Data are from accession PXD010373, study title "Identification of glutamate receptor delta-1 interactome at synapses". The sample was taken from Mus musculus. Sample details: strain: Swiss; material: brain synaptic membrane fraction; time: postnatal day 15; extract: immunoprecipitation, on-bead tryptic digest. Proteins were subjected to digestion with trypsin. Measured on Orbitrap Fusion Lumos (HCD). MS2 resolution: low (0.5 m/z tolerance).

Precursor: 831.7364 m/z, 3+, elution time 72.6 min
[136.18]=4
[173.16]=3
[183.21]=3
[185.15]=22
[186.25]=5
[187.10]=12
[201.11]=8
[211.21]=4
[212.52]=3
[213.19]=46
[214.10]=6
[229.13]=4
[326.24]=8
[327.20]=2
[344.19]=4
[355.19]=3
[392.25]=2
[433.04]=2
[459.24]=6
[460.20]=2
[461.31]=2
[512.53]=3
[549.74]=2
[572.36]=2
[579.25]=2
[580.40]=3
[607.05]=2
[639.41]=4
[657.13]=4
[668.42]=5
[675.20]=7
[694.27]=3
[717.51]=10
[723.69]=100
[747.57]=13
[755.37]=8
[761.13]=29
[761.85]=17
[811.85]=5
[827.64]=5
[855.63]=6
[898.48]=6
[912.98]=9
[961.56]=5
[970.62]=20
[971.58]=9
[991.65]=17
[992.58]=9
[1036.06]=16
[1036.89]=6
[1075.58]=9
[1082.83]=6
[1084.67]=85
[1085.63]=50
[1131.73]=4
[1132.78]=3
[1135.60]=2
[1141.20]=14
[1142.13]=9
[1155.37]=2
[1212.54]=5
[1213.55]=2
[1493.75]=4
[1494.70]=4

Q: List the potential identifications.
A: LVLPMDDSEPALNSLDDTRHSPA (very strong)

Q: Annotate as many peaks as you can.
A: a2+ at 185.15 | y2+ at 187.10 | b2+ at 213.19 | b3+ at 326.24 | y7++ at 392.25 | y11++ at 607.05 | y6+ at 668.42 | y20-H2O+++ at 717.51 | y20+++ at 723.69 | y14++ at 747.57 | y21+++ at 761.13 | y15++ at 811.85 | y16++ at 855.63 | y8+ at 898.48 | y17++ at 912.98 | y18-H2O++ at 961.56 | y18++ at 970.62 | y19++ at 1036.06 | y20-H2O++ at 1075.58 | y20++ at 1084.67 | y21++ at 1141.20 | y11+ at 1212.54 | y11+ isotope at 1213.55 | y14+ at 1493.75 | y14+ isotope at 1494.70

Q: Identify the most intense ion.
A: m/z 723.69 is identified as y20+++, representing the last 20 residues (PMDDSEPALNSLDDTRHSPA), charge 3+.

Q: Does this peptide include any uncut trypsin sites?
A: The peptide has 1, after R19.

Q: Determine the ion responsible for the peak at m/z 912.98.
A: For m/z 912.98, the assignment is y17++: the last 17 residues (DSEPALNSLDDTRHSPA), charge 2+.

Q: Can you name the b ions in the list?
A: b2 and b3.